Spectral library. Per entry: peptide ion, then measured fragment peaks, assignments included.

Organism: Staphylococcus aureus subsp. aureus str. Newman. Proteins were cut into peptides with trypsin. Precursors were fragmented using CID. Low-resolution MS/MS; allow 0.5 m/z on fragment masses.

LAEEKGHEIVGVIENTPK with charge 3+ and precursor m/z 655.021
[411.32,134]
[443.22,62] (b4)
[447.83,260] (b8²⁺)
[459.34,76] (y4)
[481.61,75]
[490.36,288]
[495.59,86]
[497.42,74]
[504.46,466] (b9²⁺)
[507.47,63]
[508.36,57]
[525.52,73]
[539.80,208]
[540.43,102]
[541.54,68]
[544.60,111]
[545.44,115]
[553.88,840] (b10²⁺)
[557.41,83]
[565.35,64]
[571.52,58]
[575.53,62]
[582.50,355] (b11²⁺)
[588.21,258]
[601.09,95]
[602.00,106]
[617.59,166]
[618.41,107]
[622.84,76]
[623.50,57]
[627.41,58]
[632.01,520] (b12²⁺)
[632.97,98]
[636.59,219]
[637.46,182]
[638.37,73]
[645.72,274]
[646.42,61]
[683.46,66] (y6-H2O)
[688.56,209] (b13²⁺)
[701.45,533] (y6)
[702.52,58] (y6+i)
[753.04,139] (b14²⁺)
[760.79,63]
[765.56,74] (b7)
[800.53,155] (y7)
[810.13,67] (b15²⁺)
[823.58,95]
[825.73,78] (y15²⁺)
[840.69,56]
[851.90,86]
[857.54,999] (y8)
[858.63,223] (y8+i)
[860.69,132] (b16²⁺)
[880.98,75]
[881.62,98]
[890.30,294] (y16²⁺)
[894.51,107] (b8)
[899.44,58]
[922.57,72]
[925.80,114] (y17²⁺)
[956.63,393] (y9)
[957.72,111] (y9+i)
[1007.71,71] (b9)
Estimated confidence: very strong

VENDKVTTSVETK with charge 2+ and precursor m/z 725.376
[229.06,67] (b2)
[248.18,100] (y2)
[323.28,53]
[359.20,106] (y3-H2O)
[377.27,81] (y3)
[458.27,198] (b4)
[476.30,67] (y4)
[496.95,169] (y9²⁺)
[554.45,49] (y10²⁺)
[563.34,186] (y5)
[569.24,77] (b5-NH3)
[579.37,52]
[586.41,106] (b5)
[593.56,55]
[597.32,111]
[602.32,85]
[603.00,123]
[611.42,937] (y11²⁺)
[626.45,89]
[637.61,55]
[651.52,62]
[652.34,56]
[661.14,70]
[664.44,250] (y6)
[666.79,239]
[667.48,160]
[668.42,92]
[675.99,322] (y12²⁺)
[680.52,63]
[681.47,71]
[685.45,490] (b6)
[686.55,63] (b6+i)
[689.43,68]
[690.43,70]
[694.57,59]
[697.50,98]
[703.50,112]
[707.45,980]
[708.43,289]
[716.26,701] (precursor-H2O²⁺)
[716.98,151]
[747.46,65] (y7-H2O)
[765.42,999] (y7)
[766.48,125] (y7+i)
[768.40,51] (b7-H2O)
[786.39,155] (b7)
[846.58,79] (y8-H2O)
[864.51,878] (y8)
[865.58,141] (y8+i)
[887.47,66] (b8)
[956.59,48] (b9-H2O)
[974.53,122] (b9)
[992.66,371] (y9)
[993.58,83] (y9+i)
[1055.61,72] (b10-H2O)
[1073.57,107] (b10)
[1107.68,118] (y10)
[1166.47,60]
[1184.66,63] (b11-H2O)
[1202.61,297] (b11)
[1203.76,107] (b11+i)
[1204.75,51]
[1221.70,157] (y11)
[1303.72,79] (b12)
Estimated confidence: very strong

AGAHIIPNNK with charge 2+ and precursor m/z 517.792
[226.12,67]
[246.12,67]
[251.22,122]
[256.24,48]
[258.14,138]
[259.17,54]
[260.21,79]
[261.17,57] (y2)
[268.28,47]
[276.23,47]
[309.25,53] (a4)
[337.18,139] (b4)
[364.27,178]
[371.28,86]
[405.26,72]
[418.41,404] (y7²⁺)
[422.29,112] (a5)
[438.32,49]
[444.46,53]
[450.29,270] (b5)
[451.40,69] (b5+i)
[454.04,108] (y8²⁺)
[455.30,62] (y4-NH3)
[468.56,49]
[472.32,453] (y4)
[473.32,145] (y4+i)
[474.28,137]
[479.71,207]
[482.52,120] (y9²⁺)
[483.45,65]
[486.34,166]
[487.41,87]
[490.46,155]
[495.72,93]
[496.45,67]
[499.50,93]
[500.36,725]
[501.32,143]
[505.99,161]
[509.04,999] (precursor-H2O²⁺)
[509.81,180]
[546.13,59]
[549.33,237]
[550.35,80]
[563.36,447] (b6)
[564.35,109] (b6+i)
[581.51,155]
[585.39,310] (y5)
[586.38,75] (y5+i)
[645.71,65]
[646.59,73]
[654.13,90]
[655.04,564]
[656.02,48]
[698.46,215] (y6)
[699.50,77] (y6+i)
[703.61,47]
[759.50,200]
[760.51,57]
[888.58,206] (b9)
[889.60,124] (b9+i)
[907.64,66]
[925.57,314]
[926.55,148]
Estimated confidence: very strong